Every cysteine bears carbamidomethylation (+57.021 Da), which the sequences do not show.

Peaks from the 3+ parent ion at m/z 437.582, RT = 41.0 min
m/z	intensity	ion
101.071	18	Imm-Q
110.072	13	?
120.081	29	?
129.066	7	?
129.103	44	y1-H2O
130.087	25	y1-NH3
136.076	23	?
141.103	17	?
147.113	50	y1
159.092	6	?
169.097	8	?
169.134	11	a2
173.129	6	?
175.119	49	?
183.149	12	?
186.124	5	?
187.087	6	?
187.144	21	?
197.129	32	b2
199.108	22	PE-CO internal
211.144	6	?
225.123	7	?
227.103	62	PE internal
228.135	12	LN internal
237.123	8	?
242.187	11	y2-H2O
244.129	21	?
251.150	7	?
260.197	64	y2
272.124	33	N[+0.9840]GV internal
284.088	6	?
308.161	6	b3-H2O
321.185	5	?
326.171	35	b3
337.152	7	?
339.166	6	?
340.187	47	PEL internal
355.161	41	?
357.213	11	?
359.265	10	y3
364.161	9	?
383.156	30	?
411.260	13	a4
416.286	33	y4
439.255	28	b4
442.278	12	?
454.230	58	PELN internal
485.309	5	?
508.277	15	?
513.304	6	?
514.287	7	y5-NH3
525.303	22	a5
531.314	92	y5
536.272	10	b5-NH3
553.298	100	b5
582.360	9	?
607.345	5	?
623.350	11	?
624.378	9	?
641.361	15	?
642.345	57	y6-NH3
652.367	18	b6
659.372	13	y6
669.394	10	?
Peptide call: VPELNVQN[+0.9840]GVLK 98%
Theoretical neutral mass: 1309.7242 Da
Explained intensity: 67%
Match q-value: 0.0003
Observed mass: 1309.724 Da
Order taken from the database: V1-P2

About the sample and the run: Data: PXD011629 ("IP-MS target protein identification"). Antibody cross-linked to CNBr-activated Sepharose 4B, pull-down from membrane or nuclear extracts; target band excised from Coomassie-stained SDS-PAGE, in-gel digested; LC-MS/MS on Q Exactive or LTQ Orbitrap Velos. Experimental condition: material: SDS-PAGE gel band of immunoprecipitate; treatment: immunoprecipitation with monoclonal antibody; extract: antibody pull-down, in-gel digest. The protein sample was treated with trypsin for digestion. These are HCD spectra.